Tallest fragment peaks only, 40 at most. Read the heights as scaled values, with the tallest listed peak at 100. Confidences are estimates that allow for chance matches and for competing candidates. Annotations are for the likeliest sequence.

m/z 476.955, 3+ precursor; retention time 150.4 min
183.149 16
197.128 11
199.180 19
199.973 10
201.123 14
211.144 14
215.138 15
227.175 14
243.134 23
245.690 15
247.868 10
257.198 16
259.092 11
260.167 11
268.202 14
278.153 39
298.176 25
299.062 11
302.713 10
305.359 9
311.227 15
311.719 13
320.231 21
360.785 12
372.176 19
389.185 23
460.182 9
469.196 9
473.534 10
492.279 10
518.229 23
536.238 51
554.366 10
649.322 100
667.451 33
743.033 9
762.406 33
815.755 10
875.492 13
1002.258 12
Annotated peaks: y2 = 278.15 | y4 = 536.24 | y5 = 649.32 | y6 = 762.41 | y7 = 875.49 | b2 = 257.20 | b5 = 554.37 | b6 = 667.45 | y3-H2O = 389.19 | y4-H2O = 518.23 | internal PL-CO = 183.15 | internal LL-CO = 199.18 | internal LS = 201.12 | internal PL = 211.14 | internal LE-CO = 215.14 | internal LL = 227.18 | internal LE = 243.13 | internal EE = 259.09 | internal PLS = 298.18 | internal LEE = 372.18
Hits:
1) KKPLSLLLEEMK | firm, 99%
Mods: none | Calculated mass: 1427.8422 Da | Backbone bonds with an ion: 6 of 11 | From protein: Amino acid permease (CT0923, Q8KDX1) | Species: Chlorobaculum tepidum | Neutral mass: 1427.843 Da | Order not fixed by the main ion series: P3-S5, M11-K12

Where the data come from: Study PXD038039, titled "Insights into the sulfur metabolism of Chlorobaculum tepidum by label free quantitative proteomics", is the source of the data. Sampled organism(s): Chlorobaculum tepidum TLS. Conditions of this sample: material: whole cell lysate; time: 20 hours post incubation. Enzyme: trypsin. MS/MS fragmentation: HCD.